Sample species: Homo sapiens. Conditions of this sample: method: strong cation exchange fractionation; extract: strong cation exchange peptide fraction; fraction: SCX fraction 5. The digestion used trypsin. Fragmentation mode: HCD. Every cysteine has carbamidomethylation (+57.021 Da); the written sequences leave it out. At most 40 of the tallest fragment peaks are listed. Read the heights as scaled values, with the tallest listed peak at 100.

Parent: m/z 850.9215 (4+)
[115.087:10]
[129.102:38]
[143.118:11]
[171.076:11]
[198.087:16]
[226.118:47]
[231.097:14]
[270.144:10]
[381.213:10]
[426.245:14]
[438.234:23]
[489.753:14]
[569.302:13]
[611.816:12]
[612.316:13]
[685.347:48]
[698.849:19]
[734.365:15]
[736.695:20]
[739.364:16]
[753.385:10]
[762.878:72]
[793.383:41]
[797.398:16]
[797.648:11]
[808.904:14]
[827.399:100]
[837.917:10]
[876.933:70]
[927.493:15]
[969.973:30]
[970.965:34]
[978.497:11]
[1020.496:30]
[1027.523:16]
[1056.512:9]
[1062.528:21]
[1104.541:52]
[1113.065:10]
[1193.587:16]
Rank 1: GSAPQSGAKPSPQPATWVEGASSPRPPSSGAGPGSR [90%]
PTMs: none; Calculated mass: 3399.6556 Da; Precursor mass error: +0.4 ppm; Matched intensity: 58%; Protein's organism: Homo sapiens; Precursor neutral mass: 3399.657 Da
Fragment annotation: [(198.087, "b3-H2O+"), (226.118, "internal PQ"), (270.144, "internal PAT"), (569.302, "internal PQSGAK"), (611.816, "y13++"), (612.316, "y13++ isotope"), (698.849, "y15++"), (734.365, "y16++"), (736.695, "y23+++"), (762.878, "y17++"), (827.399, "y18++"), (876.933, "y19++"), (969.973, "y20++"), (1020.496, "y21++"), (1062.528, "y33+++"), (1104.541, "y23++"), (1193.587, "b13+")]